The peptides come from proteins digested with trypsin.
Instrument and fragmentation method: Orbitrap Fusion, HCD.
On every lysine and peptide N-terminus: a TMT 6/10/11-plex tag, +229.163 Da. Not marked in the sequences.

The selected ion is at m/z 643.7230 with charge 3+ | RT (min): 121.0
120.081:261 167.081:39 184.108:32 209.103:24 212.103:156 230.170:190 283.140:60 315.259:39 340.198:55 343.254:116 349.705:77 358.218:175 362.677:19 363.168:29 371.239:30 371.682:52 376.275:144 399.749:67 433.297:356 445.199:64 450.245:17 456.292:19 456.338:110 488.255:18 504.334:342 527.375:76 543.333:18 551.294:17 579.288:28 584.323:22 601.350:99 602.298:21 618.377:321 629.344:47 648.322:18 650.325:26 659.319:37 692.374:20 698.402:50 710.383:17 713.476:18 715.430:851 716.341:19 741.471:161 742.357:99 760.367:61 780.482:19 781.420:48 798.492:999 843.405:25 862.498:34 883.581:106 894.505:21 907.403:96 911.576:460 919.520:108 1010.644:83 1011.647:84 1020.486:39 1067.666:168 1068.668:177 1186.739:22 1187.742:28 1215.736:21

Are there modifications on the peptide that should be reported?
No reportable modification.

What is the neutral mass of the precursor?
Neutral mass = 3 × (m/z − 1.00728) = 1928.147 Da.

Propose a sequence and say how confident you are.
LIADVGLVGFPNAGK, very high

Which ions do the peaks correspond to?
120.081,F immonium
184.108,internal PN-CO
212.103,internal PN
230.170,intact tag
283.140,internal PNA
315.259,a1
343.254,b1
349.705,y5-NH3(2+)
358.218,y5(2+)
376.275,y1
433.297,y2
456.338,b2
504.334,y3
527.375,b3
601.350,y4-NH3
618.377,y4
698.402,y5-NH3
713.476,a5
715.430,y5
741.471,b5
780.482,b6-H2O
798.492,b6
862.498,y6
883.581,a7
911.576,b7
919.520,y7
1010.644,b8
1011.647,b8+i
1067.666,b9
1068.668,b9+i

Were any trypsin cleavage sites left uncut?
There are none.

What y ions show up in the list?
y1, y2, y3, y4, y5, y6 and y7.